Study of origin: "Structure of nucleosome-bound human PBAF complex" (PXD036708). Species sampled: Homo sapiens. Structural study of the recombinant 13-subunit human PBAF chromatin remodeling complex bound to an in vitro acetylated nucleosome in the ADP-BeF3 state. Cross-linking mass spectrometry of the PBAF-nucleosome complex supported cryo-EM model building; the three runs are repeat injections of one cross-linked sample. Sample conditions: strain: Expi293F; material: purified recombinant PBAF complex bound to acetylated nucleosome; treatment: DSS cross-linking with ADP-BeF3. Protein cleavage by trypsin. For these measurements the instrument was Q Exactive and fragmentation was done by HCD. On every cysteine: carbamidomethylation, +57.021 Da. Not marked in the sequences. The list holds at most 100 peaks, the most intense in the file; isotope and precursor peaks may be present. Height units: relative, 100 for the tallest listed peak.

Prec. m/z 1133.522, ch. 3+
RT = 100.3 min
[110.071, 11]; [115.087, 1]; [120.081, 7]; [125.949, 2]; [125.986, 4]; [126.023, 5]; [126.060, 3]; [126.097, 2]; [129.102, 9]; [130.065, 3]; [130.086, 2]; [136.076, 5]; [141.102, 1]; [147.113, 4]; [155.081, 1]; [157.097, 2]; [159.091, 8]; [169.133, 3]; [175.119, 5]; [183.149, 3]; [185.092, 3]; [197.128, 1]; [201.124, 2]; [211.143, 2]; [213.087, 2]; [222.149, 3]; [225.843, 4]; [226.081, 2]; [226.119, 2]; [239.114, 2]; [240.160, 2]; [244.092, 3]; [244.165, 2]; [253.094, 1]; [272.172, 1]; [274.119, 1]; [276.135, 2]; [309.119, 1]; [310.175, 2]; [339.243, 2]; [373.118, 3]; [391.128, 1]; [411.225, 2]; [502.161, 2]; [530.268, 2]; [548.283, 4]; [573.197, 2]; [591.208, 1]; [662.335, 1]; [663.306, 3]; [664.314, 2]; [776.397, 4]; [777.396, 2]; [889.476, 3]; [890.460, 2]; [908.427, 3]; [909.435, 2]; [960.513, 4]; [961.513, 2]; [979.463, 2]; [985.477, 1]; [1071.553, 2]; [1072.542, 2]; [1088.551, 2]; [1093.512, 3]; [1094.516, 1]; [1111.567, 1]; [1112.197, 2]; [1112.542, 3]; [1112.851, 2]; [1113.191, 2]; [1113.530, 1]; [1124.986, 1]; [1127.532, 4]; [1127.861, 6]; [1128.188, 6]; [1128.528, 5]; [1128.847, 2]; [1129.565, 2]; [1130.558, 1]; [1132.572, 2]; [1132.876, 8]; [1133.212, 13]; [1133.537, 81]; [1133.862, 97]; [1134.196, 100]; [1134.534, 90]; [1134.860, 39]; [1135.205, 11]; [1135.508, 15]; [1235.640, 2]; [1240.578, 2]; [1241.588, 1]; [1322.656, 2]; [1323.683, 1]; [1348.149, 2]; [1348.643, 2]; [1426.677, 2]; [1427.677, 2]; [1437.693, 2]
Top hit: ENM[+15.9949]EAISPLKN[+0.9840]GMVEDWDSFQAILDHTYK
Conf.: 0.95
Runners-up: -
Modifications: oxidation on M3 and deamidation on N11
Molecular formula: C149H224N36O51S2
Calculated mass: 3397.5483 Da
Intensity explained: 23%
Bond coverage: 16 of 28
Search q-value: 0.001
Source protein: Actin-like protein 6A (ACTL6A, O96019)
Location: 80-108
Organism: Homo sapiens
Precursor neutral mass: 3397.544 Da
Residues whose order the peaks leave open: E1-N2, E4-A5, S7-K10, N11-W17, F20-Q21
Peak labels: 110.071 is imm H, 120.081 is imm F, 129.102 is y1-H2O, 130.086 is y1-NH3, 136.076 is imm Y, 147.113 is y1, 157.097 is int SP-CO, 159.091 is imm W, 183.149 is int PL-CO, 185.092 is int SP, 201.124 is int IS, 211.143 is int PL, 226.081 is b2-H2O, 239.114 is int HT, 244.092 is b2, 253.094 is int DH, 276.135 is int FQ, 310.175 is y2, 373.118 is b3-H2O, 391.128 is b3, 411.225 is y3, 502.161 is b4-H2O, 530.268 is y4-H2O, 548.283 is y4, 573.197 is b5-H2O, 591.208 is b5, 663.306 is y5, 664.314 is y5+i, 776.397 is y6, 777.396 is y6+i, 889.476 is y7, 960.513 is y8, 961.513 is y8+i, 1071.553 is y9-NH3, 1112.197 is parent-CH4SO^3, 1127.532 is parent-H2O^3, 1127.861 is parent-H2O^3+i, 1128.188 is parent-H2O^3+2i, 1128.528 is parent-H2O^3+3i, 1129.565 is b10, 1135.508 is y19^2, 1235.640 is y10, 1322.656 is y11, 1348.149 is y23^2, 1348.643 is y23^2+i, 1437.693 is y12